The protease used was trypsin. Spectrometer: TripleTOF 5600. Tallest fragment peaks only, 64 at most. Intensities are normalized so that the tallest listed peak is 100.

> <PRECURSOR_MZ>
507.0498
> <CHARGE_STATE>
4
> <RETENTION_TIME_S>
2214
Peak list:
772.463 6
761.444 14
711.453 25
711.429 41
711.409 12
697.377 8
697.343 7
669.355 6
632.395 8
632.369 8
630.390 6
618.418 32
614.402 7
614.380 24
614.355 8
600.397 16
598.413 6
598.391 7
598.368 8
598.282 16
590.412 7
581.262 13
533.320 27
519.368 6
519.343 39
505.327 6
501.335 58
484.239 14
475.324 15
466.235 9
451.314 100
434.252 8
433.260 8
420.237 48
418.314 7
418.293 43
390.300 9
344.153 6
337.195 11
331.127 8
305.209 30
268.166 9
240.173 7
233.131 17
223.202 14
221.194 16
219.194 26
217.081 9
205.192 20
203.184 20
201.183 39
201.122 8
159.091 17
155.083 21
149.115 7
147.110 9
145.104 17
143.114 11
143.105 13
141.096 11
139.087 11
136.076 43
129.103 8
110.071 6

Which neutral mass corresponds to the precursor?
Subtract 1.00728 from the m/z and multiply the result by 4: 2024.170 Da.

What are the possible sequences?
(itraq8)-LTVPGLSENVPYK(itraq8) (99%)

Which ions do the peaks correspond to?
| m/z | ion |
|---|---|
| 451.314 | y1+ |
| 614.380 | y2+ |
| 711.429 | y3+ |
| 418.293 | b1+ |
| 519.343 | b2+ |
| 618.418 | b3+ |
| 501.335 | b2-H2O+ |
| 600.397 | b3-H2O+ |
| 390.300 | a1+ |
| 590.412 | a3+ |
| 268.166 | internal-PGL |
| 484.239 | internal-PGLSE |
| 598.282 | internal-PGLSEN |
| 136.076 | Y immonium |
| 305.209 | whole tag |

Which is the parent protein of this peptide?
Integrin beta (ITGB4, A0ABI8ACR6), residues 1707 to 1719.

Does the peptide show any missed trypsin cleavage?
Missed sites: 0.